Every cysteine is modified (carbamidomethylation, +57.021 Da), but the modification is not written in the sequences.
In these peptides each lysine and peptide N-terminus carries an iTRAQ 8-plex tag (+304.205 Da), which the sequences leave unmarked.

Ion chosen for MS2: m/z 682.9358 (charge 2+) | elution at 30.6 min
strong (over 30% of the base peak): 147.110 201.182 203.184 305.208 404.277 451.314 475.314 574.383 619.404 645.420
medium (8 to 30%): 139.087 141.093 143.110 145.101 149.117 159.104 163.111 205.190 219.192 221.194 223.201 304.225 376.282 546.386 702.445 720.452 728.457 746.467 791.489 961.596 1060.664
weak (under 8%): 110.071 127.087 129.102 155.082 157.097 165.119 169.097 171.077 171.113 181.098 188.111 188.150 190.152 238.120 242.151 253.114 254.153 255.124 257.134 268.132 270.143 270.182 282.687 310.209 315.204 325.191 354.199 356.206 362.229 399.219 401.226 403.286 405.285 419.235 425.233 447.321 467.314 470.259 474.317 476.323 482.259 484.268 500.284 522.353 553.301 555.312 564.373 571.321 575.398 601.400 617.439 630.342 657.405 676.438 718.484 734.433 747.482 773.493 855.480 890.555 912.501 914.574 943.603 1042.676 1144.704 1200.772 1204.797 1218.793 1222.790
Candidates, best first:
1. VAVATPAK 0.99
Modifications: only the fixed ones | Chemical formula: C48[13C]14H109N15[15N]2O16 | Monoisotopic mass: 1363.8649 Da | Precursor error: -5.7 ppm | Matched intensity: 50% | Backbone bonds with an ion: 7 of 7 | Measured neutral mass: 1363.857 Da | Order not shown by the fragments: none
Fragment annotation:
- PA internal, 169.097
- AV internal, 171.113
- ATP internal, 270.143
- intact tag, 305.208
- a1, 376.282
- b1, 404.277
- a2, 447.321
- y1, 451.314
- b2, 475.314
- y2, 522.353
- a3, 546.386
- b3, 574.383
- y3, 619.404
- b4, 645.420
- y4-H2O, 702.445
- y4, 720.452
- b5-H2O, 728.457
- b5, 746.467
- y5, 791.489
- y6, 890.555
- y7, 961.596

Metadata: In terms of species, the sample is from Capra hircus. Sample conditions: strain: Anhui white goat; material: ovary; itraq mix: prepubertal and pubertal ovaries. Proteolysis: trypsin. Data acquired on Q Exactive HF.